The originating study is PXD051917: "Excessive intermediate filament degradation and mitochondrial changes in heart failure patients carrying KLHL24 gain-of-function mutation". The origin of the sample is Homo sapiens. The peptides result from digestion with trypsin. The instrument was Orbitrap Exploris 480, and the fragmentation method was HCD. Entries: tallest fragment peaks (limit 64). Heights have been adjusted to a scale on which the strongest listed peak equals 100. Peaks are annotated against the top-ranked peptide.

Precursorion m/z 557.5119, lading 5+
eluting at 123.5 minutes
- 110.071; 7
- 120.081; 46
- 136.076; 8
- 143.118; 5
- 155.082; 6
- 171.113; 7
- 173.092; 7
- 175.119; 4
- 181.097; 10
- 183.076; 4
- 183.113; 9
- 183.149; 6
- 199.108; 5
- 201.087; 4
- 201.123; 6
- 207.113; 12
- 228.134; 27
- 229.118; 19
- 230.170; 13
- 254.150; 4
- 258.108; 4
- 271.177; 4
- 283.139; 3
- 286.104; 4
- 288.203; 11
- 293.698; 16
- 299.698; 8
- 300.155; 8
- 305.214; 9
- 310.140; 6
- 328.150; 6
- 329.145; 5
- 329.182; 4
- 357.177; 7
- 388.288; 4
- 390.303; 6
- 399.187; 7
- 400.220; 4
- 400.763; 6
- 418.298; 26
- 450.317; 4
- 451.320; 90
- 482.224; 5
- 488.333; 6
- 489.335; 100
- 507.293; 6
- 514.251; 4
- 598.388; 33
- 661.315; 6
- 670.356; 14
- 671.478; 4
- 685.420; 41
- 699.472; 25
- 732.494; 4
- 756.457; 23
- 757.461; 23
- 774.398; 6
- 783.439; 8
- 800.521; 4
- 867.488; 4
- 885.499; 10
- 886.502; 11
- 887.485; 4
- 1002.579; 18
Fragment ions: 120.08 [Imm-F], 143.12 [int AV-CO], 155.08 [int AT-H2O], 171.11 [int AV], 173.09 [int AT], 181.10 [int PT-H2O], 183.08 [int EA-H2O], 199.11 [int PT], 201.09 [int EA], 201.12 [int VE-CO], 228.13 [int AVG], 229.12 [int VE], 299.70 [y2²⁺], 300.16 [int AVE], 305.21 [cleaved tag], 310.14 [int PTE-H2O], 328.15 [int PTE], 329.18 [int TAVG], 357.18 [int GAVE], 390.30 [a1], 399.19 [int PTEA], 418.30 [b1], 451.32 [y1], 489.34 [b2], 514.25 [int PITSD], 598.39 [y2], 671.48 [a4], 685.42 [y3], 699.47 [b4], 756.46 [y4], 800.52 [b5], 867.49 [y5-H2O], 885.50 [y5], 886.50 [y5 iso1], 1002.58 [b7]
Hits:
1. [TMTpro]-LAPITSDPTEATAVGAVEASFK[TMTpro], probability 0.90
Formula: C112[13C]14H205N25[15N]4O40
Error: -0.7 ppm
Explained intensity: 74%
Bonds covered: 10 of 21
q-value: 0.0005
Source protein: Pyruvate kinase PKM (PKM, P14618)
Order not fixed by the main ion series: P3-I4, S6-D7, P8-V17